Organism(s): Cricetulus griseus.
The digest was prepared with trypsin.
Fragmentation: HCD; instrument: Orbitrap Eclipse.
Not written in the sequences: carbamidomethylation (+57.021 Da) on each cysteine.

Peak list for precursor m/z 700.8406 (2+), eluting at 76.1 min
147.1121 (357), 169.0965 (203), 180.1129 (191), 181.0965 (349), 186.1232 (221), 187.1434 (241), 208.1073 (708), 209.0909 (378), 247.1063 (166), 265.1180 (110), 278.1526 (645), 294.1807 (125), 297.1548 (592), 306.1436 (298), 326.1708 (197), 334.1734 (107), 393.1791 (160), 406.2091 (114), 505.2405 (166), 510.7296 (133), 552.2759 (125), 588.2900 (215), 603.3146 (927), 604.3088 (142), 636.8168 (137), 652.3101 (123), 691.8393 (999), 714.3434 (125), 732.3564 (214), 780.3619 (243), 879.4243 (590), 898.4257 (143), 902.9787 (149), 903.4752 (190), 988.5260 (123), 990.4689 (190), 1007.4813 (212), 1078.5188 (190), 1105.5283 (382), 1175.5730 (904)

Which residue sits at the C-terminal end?
Lysine, symbol K.

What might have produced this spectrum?
QPPAQFEPLDMK [99%]

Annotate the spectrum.
147.1121 y1, 169.0965 internal-PA, 208.1073 b2-H2O, 209.0909 b2-NH3, 278.1526 y2, 297.1548 internal-PAQ, 306.1436 b3-NH3, 326.1708 internal-PLD, 393.1791 y3, 505.2405 b5-NH3, 588.2900 y10++, 603.3146 y5, 636.8168 y11++, 652.3101 b6-NH3, 691.8393 p-H2O++, 714.3434 y6-H2O, 732.3564 y6, 780.3619 b7-H2O, 879.4243 y7, 1007.4813 y8, 1078.5188 y9, 1105.5283 b10-H2O, 1175.5730 y10

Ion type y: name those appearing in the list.
y1, y2, y3, y5, y6, y7, y8, y9, y10 and y11.

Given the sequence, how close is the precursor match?
Using the theoretical m/z of 700.8476, one obtains an error of -9.9 ppm.

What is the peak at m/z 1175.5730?
The ion y10 gives the peak at m/z 1175.5730; it corresponds to the last 10 residues (PAQFEPLDMK), charge 1+.